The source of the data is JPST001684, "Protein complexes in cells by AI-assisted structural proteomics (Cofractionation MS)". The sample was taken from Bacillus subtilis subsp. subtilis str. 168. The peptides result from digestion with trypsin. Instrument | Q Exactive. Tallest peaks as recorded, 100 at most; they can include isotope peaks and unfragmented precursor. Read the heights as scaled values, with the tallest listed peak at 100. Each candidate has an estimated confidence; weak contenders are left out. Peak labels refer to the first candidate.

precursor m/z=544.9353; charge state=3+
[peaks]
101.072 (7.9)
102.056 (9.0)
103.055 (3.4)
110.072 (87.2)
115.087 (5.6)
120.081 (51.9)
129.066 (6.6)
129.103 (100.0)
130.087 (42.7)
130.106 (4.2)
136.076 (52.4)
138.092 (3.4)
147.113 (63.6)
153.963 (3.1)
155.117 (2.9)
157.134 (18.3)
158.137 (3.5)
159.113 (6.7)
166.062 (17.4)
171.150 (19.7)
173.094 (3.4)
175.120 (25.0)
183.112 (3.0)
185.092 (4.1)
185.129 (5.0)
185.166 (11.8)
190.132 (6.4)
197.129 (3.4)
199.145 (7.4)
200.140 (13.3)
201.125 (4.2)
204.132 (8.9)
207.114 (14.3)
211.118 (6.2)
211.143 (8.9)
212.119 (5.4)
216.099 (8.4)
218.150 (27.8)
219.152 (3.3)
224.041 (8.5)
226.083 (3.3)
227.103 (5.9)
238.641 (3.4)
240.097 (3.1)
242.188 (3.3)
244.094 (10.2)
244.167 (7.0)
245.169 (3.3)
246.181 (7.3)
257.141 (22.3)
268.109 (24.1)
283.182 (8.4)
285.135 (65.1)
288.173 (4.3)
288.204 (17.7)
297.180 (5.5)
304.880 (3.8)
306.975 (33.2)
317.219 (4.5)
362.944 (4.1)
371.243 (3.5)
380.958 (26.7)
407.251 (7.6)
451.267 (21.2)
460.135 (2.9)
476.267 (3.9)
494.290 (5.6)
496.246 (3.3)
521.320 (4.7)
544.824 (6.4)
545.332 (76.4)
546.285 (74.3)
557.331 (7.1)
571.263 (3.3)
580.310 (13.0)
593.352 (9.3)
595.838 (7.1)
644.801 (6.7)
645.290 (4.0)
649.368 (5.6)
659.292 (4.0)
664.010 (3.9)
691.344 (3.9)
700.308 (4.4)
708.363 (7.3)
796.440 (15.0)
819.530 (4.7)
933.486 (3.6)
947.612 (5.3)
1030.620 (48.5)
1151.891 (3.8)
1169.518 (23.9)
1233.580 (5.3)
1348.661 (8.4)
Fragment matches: immonium Q at 101.07 | immonium E at 102.06 | immonium H at 110.07 | immonium F at 120.08 | y1-H2O at 129.10 | y1-NH3 at 130.09 | y1-H2O isotope at 130.11 | y1 at 147.11 | y3^2+ at 159.11 | y2-H2O at 200.14 | y2-NH3 at 201.13 | y2 at 218.15 | y2 isotope at 219.15 | a2 at 257.14 | b2 at 285.14 | y3 at 317.22 | y6 at 649.37 | b6 at 700.31 | y7 at 796.44 | y8 at 933.49 | b10 at 1169.52 | y12 at 1348.66
Call: FHNETAHFQGFVAK (99%)
Modified residues: none | Error: -0.2 ppm | Matched intensity: 42% | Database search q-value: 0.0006 | Species: Bacillus subtilis | Observed mass: 1631.784 Da | Order taken from the database: F1-H2, N3-A6, Q9-G10